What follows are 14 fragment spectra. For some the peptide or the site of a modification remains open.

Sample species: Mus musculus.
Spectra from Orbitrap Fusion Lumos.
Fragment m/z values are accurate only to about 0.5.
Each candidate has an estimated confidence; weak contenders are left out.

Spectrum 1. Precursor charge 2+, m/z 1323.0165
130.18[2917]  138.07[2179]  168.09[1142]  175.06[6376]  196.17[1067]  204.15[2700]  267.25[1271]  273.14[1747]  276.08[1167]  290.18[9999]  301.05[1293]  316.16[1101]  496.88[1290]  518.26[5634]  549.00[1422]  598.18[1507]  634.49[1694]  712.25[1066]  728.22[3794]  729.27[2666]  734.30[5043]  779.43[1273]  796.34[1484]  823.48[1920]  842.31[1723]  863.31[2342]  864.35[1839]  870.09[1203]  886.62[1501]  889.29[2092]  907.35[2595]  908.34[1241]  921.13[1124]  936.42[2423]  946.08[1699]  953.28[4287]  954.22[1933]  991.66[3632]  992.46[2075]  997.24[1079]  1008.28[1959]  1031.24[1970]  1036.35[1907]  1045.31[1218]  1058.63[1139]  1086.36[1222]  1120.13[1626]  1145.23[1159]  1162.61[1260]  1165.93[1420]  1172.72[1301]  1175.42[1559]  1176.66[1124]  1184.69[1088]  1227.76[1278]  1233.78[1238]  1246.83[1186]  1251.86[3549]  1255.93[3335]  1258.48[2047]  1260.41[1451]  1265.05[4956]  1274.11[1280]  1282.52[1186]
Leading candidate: no peptide assigned

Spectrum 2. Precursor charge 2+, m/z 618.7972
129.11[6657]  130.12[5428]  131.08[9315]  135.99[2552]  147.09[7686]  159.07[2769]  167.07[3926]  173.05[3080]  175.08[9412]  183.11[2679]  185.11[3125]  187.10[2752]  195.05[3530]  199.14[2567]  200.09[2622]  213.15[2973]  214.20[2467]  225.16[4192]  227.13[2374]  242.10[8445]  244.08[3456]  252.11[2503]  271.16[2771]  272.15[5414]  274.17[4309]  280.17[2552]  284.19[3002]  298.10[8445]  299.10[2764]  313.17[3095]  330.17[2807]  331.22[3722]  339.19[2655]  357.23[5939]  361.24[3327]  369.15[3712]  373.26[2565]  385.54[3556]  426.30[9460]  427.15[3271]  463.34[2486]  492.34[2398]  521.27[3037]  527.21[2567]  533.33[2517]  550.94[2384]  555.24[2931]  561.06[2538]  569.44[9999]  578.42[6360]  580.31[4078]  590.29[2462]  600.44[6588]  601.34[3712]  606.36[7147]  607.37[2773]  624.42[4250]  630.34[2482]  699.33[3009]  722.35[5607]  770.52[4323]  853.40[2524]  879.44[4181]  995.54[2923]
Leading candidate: LQTGDPTS[Phospho]PIK - 0.95
PTMs: phosphorylation on S8
Stretches of unproven order: L1-Q2, T3-D5, P6-S8, P9-I10
Labelled peaks:
mz,ion
129.11,y1-H2O
147.09,y1
225.16,b2-NH3
242.10,b2
339.19,y3-H2O
357.23,y3
426.30,y4-H3PO4
427.15,y4-H3PO4 isotope
527.21,y5-H3PO4
569.44,parent-H3PO4++
624.42,y6-H3PO4
722.35,y6
879.44,b9-H3PO4
995.54,y9

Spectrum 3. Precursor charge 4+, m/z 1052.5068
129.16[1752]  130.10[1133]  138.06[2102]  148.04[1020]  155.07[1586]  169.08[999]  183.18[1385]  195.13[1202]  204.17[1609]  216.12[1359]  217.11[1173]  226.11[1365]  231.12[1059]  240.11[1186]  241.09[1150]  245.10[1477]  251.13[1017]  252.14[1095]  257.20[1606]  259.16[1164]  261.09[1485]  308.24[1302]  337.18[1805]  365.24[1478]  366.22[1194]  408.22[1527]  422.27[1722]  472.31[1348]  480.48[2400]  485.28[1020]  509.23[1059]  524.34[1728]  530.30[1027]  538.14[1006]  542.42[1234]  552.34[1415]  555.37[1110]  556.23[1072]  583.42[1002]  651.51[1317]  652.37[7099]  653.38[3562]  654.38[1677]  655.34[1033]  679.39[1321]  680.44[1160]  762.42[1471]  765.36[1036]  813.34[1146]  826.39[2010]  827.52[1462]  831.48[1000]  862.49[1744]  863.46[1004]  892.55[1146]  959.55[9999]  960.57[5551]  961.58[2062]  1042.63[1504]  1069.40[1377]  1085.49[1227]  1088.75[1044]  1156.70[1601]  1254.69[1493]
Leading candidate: no confident match

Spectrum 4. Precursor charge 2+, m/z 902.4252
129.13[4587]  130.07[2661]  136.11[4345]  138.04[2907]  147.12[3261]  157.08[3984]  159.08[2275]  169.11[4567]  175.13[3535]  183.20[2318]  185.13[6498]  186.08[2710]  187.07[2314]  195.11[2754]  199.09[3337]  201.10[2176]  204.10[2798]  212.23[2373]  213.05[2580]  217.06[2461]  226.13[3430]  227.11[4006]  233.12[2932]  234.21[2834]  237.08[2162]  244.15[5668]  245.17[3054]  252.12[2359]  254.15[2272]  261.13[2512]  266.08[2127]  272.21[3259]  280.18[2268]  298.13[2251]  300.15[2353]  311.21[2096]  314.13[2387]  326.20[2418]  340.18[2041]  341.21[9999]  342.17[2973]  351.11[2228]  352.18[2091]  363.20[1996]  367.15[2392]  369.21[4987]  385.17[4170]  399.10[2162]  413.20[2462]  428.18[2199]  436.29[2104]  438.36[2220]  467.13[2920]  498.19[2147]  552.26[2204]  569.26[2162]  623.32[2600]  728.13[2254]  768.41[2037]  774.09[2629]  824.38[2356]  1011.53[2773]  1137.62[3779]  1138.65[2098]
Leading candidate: SPSDLS[Phospho]PESPVLSSPPK - 0.70 or SPS[Phospho]DLSPESPVLSSPPK - 0.20 or S[Phospho]PSDLSPESPVLSSPPK - 0.10
Labelled peaks, assuming the first:
mz,ion
129.13,y1-H2O
147.12,y1
157.08,a2
185.13,b2
226.13,y2-H2O
227.11,y2-NH3
244.15,y2 or a3
254.15,b3-H2O
272.21,b3
341.21,y3
369.21,b4-H2O
428.18,y4
569.26,b6-H3PO4
824.38,y8
1137.62,y11
1138.65,y11 isotope

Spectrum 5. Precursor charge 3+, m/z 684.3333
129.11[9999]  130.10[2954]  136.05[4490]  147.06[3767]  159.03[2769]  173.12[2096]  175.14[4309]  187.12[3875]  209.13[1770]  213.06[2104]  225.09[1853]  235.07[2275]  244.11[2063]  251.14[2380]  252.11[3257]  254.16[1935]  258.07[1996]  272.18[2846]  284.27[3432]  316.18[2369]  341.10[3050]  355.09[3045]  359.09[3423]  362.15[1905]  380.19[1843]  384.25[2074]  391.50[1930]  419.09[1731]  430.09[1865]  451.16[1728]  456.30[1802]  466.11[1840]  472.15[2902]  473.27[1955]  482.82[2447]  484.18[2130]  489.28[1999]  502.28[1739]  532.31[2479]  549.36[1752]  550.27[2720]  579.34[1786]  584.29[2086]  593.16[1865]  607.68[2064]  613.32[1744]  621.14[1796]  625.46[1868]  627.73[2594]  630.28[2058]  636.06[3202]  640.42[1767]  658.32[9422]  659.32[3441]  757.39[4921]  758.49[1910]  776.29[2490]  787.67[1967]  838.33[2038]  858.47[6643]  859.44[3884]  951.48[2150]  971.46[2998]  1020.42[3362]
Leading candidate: GTKPPS[Phospho]PYATITVGETSHK - 0.85 or GTKPPSPYAT[Phospho]ITVGETSHK - 0.10
PTMs: phosphorylation on S6
Stretches of unproven order: G1-T2, K3-P4, P5-T10, G14-E15, T16-S17
Labelled peaks, assuming the first:
mz,ion
129.11,y1-H2O
136.05,immonium Y
147.06,y1
159.03,b2
284.27,y2
384.25,b4
472.15,y4
550.27,b6-H3PO4
584.29,y5-NH3
630.28,b6-H2O
658.32,y6
659.32,y6 isotope
757.39,y7
758.49,y7 isotope
858.47,y8
859.44,y8 isotope
971.46,y9

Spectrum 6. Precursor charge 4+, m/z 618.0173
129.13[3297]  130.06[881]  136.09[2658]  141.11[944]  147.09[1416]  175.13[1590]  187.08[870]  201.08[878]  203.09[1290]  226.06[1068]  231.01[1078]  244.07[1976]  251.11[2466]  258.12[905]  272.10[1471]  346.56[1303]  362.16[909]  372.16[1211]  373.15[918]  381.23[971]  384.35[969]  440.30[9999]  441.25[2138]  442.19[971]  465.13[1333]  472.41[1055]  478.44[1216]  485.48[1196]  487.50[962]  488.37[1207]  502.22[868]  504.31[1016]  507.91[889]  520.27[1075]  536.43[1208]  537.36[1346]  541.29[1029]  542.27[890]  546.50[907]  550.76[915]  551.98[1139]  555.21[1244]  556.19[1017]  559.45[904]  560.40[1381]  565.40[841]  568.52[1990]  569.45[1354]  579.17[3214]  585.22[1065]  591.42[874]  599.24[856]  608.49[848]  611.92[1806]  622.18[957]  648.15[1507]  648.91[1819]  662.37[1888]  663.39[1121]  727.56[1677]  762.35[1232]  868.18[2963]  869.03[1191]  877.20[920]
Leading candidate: GADYTEPDS[Phospho]PREPPGGAHDPAPR - 0.95
PTMs: phosphorylation on S9
Stretches of unproven order: G1-A2, Y4-S9, P10-E12, P13-H18, P20-A21
Labelled peaks:
mz,ion
129.13,b2
136.09,immonium Y
175.13,y1
226.06,b3-H2O
244.07,b3
272.10,y2
440.30,y4
441.25,y4 isotope
536.43,y11++
555.21,y5
579.17,y17-H3PO4+++ or y16+++
727.56,y14++

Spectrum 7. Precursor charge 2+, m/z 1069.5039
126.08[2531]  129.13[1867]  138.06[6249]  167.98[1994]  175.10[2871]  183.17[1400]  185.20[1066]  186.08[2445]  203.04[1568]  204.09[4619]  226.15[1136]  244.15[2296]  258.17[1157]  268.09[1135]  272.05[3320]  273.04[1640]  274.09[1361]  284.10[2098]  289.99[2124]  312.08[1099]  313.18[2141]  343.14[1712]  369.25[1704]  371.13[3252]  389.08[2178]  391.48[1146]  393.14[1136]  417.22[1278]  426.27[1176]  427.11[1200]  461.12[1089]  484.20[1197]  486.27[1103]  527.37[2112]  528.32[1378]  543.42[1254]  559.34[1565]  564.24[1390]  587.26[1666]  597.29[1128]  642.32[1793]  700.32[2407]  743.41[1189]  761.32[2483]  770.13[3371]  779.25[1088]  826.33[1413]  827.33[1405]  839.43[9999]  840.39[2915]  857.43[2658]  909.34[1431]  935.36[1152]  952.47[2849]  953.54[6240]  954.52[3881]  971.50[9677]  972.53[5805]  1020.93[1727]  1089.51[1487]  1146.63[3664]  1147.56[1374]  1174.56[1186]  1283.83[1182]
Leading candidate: SDSVLPASHGHLPQAGS[Phospho]LER - 0.95 or SDSVLPAS[Phospho]HGHLPQAGSLER - 0.05
PTMs: phosphorylation on S17
Stretches of unproven order: S1-D2, L5-S17, L18-R20
Labelled peaks, assuming the first:
mz,ion
175.10,y1 or a2
203.04,b2
272.05,b3-H2O
289.99,b3
371.13,b4-H2O
389.08,b4
417.22,y3
484.20,b5-H2O
486.27,y4-H3PO4
543.42,y5-H3PO4
642.32,a7 or y12-H3PO4++
770.13,y15-H3PO4++ or y14++
839.43,y8-H3PO4
952.47,y9-H3PO4
1089.51,y10-H3PO4
1146.63,y11-H3PO4
1147.56,y11-H3PO4 isotope

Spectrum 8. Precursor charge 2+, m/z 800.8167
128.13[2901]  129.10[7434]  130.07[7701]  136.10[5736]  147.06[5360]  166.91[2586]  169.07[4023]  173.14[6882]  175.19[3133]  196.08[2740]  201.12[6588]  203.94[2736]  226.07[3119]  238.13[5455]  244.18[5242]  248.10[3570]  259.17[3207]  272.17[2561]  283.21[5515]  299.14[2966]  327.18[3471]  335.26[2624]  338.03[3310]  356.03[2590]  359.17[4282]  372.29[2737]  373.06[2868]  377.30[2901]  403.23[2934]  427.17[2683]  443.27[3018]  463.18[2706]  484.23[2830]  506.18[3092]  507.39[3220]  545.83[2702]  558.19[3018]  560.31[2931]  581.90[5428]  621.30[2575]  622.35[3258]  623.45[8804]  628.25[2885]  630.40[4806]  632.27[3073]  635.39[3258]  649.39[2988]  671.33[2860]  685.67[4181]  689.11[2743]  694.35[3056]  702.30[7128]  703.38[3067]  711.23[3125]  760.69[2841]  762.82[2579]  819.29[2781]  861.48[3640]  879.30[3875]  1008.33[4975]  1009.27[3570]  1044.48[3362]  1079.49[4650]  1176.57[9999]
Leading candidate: VT[Phospho]GSPAEEDEEETK - 0.75 or VTGS[Phospho]PAEEDEEETK - 0.25
Labelled peaks, assuming the first:
mz,ion
129.10,y1-H2O
147.06,y1
248.10,y2
327.18,b4-H3PO4
338.03,b3
377.30,y3
506.18,y4
632.27,y11++
879.30,y7
1008.33,y8
1009.27,y8 isotope
1079.49,y9
1176.57,y10

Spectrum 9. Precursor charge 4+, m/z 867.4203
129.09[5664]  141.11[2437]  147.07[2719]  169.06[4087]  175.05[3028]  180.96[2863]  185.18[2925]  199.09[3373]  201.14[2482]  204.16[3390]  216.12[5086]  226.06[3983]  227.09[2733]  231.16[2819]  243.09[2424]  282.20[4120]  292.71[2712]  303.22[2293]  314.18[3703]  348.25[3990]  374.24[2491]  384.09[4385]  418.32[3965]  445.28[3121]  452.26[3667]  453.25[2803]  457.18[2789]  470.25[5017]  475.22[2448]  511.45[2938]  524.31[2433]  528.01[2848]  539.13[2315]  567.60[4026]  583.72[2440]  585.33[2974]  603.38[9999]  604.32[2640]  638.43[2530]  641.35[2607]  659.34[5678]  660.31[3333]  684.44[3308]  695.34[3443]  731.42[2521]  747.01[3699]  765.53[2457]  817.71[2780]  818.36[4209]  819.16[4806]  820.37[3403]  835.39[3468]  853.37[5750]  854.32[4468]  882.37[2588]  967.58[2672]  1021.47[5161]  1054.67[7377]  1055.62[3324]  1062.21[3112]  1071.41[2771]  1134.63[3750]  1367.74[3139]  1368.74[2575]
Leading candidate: HSGTSPQASPALLTEEGS[Phospho]PTAPTDPILKPEETK - 0.75 or HSGTSPQASPALLT[Phospho]EEGSPTAPTDPILKPEETK - 0.20
Labelled peaks, assuming the first:
mz,ion
129.09,y1-H2O
147.07,y1
231.16,y2-NH3
282.20,b3
348.25,b7++
452.26,b5-H2O
470.25,b5
511.45,b11++
528.01,y9++
585.33,y5-H2O or y10++
603.38,y5
604.32,y5 isotope
684.44,y12++
695.34,b7
731.42,y6
819.16,y15++
835.39,b9-H2O
853.37,b9
967.58,y27+++ or y28-H3PO4+++
1021.47,b11
1054.67,y9
1055.62,y9 isotope
1134.63,b12
1367.74,y12

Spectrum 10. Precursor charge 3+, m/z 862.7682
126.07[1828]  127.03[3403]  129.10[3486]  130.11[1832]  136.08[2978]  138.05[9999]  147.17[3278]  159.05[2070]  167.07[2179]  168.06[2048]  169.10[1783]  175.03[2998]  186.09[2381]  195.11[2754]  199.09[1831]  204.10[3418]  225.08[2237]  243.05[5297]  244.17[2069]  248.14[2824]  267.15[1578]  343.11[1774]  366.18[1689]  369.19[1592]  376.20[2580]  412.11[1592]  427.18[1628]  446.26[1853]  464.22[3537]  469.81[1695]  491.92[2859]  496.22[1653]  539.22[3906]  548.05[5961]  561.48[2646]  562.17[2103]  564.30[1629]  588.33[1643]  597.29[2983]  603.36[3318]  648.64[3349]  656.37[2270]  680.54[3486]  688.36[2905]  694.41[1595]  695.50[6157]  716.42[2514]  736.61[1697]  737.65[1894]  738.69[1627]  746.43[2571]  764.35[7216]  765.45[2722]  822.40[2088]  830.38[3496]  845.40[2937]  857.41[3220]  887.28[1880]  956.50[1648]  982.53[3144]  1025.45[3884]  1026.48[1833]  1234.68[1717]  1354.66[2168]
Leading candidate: SVRPTDSNVS[Phospho]PAISIHEIGAVGATK - 0.95
PTMs: phosphorylation on S10
Stretches of unproven order: S1-R3, P4-D6, S7-N8, S10-A12, I13-S14, G19-V21, G22-A23
Labelled peaks:
mz,ion
129.10,y1-H2O
147.17,y1
159.05,a2
248.14,y2
343.11,b3
376.20,y4
491.92,y10++
562.17,b10++ or b11-H3PO4++
597.29,b12-H3PO4++
603.36,y7
648.64,y13++
656.37,b6
716.42,y8
746.43,b14++
822.40,b16-H3PO4++
830.38,parent-H3PO4+++
845.40,y9
857.41,b8
887.28,b17-H3PO4++
956.50,b9
982.53,y10
1025.45,b10-H3PO4
1026.48,b10-H3PO4 isotope

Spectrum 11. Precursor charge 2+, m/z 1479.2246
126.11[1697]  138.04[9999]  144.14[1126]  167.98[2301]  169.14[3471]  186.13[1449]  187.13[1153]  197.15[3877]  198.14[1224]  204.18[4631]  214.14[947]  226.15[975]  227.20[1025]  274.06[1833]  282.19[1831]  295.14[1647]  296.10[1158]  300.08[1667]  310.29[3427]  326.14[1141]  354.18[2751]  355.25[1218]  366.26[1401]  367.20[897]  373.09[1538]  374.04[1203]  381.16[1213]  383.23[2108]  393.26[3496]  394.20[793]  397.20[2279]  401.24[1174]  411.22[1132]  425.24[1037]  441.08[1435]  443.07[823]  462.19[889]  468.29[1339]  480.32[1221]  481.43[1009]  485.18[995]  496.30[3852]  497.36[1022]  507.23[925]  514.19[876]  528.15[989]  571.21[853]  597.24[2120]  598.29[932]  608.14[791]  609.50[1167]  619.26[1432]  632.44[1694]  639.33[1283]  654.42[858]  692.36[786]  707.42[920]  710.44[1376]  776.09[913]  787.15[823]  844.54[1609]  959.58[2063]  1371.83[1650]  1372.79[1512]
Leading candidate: unidentified

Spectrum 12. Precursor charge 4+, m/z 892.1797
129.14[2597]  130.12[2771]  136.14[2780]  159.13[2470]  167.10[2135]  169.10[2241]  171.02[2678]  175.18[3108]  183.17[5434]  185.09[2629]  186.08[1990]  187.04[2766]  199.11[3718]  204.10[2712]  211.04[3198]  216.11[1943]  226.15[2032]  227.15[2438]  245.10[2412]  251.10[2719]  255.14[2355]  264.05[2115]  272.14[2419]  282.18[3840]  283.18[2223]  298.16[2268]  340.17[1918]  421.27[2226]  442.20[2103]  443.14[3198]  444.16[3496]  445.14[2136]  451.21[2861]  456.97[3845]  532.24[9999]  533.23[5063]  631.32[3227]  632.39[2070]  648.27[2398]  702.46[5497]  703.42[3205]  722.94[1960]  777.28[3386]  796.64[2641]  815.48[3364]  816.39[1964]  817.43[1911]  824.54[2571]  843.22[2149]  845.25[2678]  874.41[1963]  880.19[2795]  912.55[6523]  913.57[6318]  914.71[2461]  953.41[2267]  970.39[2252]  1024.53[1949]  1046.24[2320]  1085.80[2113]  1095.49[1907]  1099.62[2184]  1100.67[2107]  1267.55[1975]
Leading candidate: unidentified

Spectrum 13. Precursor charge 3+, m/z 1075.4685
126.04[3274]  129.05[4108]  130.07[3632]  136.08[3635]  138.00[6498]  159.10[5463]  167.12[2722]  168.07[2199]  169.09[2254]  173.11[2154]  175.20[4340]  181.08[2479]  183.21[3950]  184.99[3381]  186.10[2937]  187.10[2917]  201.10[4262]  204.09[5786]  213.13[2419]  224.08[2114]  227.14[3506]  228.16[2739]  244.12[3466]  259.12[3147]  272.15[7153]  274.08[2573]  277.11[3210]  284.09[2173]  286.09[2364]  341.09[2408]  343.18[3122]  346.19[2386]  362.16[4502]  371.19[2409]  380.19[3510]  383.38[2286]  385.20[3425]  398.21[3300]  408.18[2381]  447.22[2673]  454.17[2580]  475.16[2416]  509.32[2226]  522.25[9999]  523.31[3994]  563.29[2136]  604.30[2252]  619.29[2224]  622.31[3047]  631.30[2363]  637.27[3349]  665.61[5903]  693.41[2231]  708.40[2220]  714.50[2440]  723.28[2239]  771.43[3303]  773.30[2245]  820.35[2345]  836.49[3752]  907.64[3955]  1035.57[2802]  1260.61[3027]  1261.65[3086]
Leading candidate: unidentified

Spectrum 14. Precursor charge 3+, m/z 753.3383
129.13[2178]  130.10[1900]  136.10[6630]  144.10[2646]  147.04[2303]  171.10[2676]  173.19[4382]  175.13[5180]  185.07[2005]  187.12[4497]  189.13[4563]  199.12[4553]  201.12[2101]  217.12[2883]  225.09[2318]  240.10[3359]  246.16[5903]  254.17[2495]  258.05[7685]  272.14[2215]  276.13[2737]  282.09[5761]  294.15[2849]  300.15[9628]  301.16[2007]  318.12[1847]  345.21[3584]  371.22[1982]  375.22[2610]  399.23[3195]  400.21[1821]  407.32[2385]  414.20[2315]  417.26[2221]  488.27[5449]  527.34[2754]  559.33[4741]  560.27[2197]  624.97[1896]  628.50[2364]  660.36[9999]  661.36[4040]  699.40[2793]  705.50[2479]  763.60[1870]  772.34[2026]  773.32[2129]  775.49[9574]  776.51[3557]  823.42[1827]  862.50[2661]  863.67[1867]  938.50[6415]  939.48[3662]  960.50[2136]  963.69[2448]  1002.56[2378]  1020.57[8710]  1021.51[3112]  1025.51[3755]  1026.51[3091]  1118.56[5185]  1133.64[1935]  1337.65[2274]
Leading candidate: DTTVISHS[Phospho]PNTSYDTALEAR - 0.95
PTMs: phosphorylation on S8
Stretches of unproven order: D1-T2, I5-S8, P9-T11
Labelled peaks:
mz,ion
136.10,immonium Y
175.13,y1
189.13,a2
199.12,b2-H2O
217.12,b2
246.16,y2
300.15,b3-H2O
318.12,b3
375.22,y3
399.23,b4-H2O
417.26,b4
488.27,y4
559.33,y5
560.27,y5 isotope
660.36,y6
661.36,y6 isotope
772.34,y14-H3PO4++
775.49,y7
776.51,y7 isotope
823.42,b8-H3PO4
938.50,y8
939.48,y8 isotope
1025.51,y9
1026.51,y9 isotope
1337.65,y12